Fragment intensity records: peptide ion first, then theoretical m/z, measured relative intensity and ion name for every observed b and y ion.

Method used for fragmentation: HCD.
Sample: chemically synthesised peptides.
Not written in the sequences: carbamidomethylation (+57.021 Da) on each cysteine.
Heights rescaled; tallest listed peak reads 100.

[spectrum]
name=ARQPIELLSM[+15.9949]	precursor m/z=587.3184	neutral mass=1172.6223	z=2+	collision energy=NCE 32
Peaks
m/z=166.053 | h=59.0 | ion=y1
m/z=228.146 | h=5.0 | ion=b2
m/z=253.085 | h=100.0 | ion=y2
m/z=348.195 | h=4.0 | ion=b6^2
m/z=356.204 | h=9.0 | ion=b3
m/z=366.169 | h=11.0 | ion=y3
m/z=404.737 | h=7.0 | ion=b7^2
m/z=479.253 | h=2.0 | ion=y4
m/z=504.795 | h=2.0 | ion=b9^2
m/z=566.341 | h=14.0 | ion=b5
m/z=695.383 | h=58.0 | ion=b6
m/z=808.468 | h=65.0 | ion=b7
m/z=921.552 | h=69.0 | ion=b8
m/z=1008.584 | h=22.0 | ion=b9

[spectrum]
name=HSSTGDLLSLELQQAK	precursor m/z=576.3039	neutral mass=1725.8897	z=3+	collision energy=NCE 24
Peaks
m/z=147.113 | h=8.0 | ion=y1
m/z=218.150 | h=8.0 | ion=y2
m/z=225.098 | h=2.0 | ion=b2
m/z=293.117 | h=2.0 | ion=b6^2
m/z=294.179 | h=1.0 | ion=y5^2
m/z=346.208 | h=12.0 | ion=y3
m/z=349.659 | h=14.0 | ion=b7^2
m/z=358.701 | h=2.0 | ion=y6^2
m/z=406.201 | h=17.0 | ion=b8^2
m/z=415.243 | h=11.0 | ion=y7^2
m/z=449.717 | h=20.0 | ion=b9^2
m/z=458.759 | h=11.0 | ion=y8^2
m/z=474.267 | h=24.0 | ion=y4
m/z=506.259 | h=3.0 | ion=b10^2
m/z=515.301 | h=4.0 | ion=y9^2
m/z=570.780 | h=9.0 | ion=b11^2
m/z=585.226 | h=36.0 | ion=b6
m/z=587.351 | h=48.0 | ion=y5
m/z=627.322 | h=2.0 | ion=b12^2
m/z=698.310 | h=100.0 | ion=b7
m/z=716.394 | h=77.0 | ion=y6
m/z=755.381 | h=2.0 | ion=b14^2
m/z=790.899 | h=3.0 | ion=b15^2
m/z=811.394 | h=33.0 | ion=b8
m/z=829.478 | h=28.0 | ion=y7
m/z=898.427 | h=19.0 | ion=b9
m/z=916.510 | h=70.0 | ion=y8
m/z=1011.511 | h=5.0 | ion=b10
m/z=1029.594 | h=5.0 | ion=y9
m/z=1140.553 | h=9.0 | ion=b11
m/z=1253.637 | h=1.0 | ion=b12

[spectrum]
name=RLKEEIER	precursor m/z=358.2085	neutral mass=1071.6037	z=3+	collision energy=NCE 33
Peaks
m/z=175.119 | h=100.0 | ion=y1
m/z=264.169 | h=12.0 | ion=b4^2
m/z=270.192 | h=47.0 | ion=b2
m/z=304.162 | h=53.0 | ion=y2
m/z=398.287 | h=26.0 | ion=b3
m/z=402.217 | h=4.0 | ion=y6^2
m/z=417.246 | h=60.0 | ion=y3
m/z=527.330 | h=11.0 | ion=b4
m/z=546.288 | h=44.0 | ion=y4
m/z=656.373 | h=8.0 | ion=b5
m/z=675.331 | h=21.0 | ion=y5

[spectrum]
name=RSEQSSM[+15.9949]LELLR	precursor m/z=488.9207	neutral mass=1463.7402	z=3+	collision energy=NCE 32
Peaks
m/z=175.119 | h=26.0 | ion=y1
m/z=244.140 | h=7.0 | ion=b2
m/z=251.124 | h=7.0 | ion=b4^2
m/z=288.203 | h=12.0 | ion=y2
m/z=294.640 | h=2.0 | ion=b5^2
m/z=373.183 | h=24.0 | ion=b3
m/z=395.728 | h=4.0 | ion=y6^2
m/z=401.287 | h=51.0 | ion=y3
m/z=501.242 | h=41.0 | ion=b4
m/z=530.330 | h=80.0 | ion=y4
m/z=588.274 | h=27.0 | ion=b5
m/z=589.280 | h=7.0 | ion=b10^2
m/z=643.414 | h=100.0 | ion=y5
m/z=675.306 | h=24.0 | ion=b6
m/z=790.449 | h=19.0 | ion=y6
m/z=822.341 | h=28.0 | ion=b7
m/z=877.481 | h=4.0 | ion=y7
m/z=935.425 | h=4.0 | ion=b8
m/z=964.513 | h=2.0 | ion=y8
m/z=1064.468 | h=2.0 | ion=b9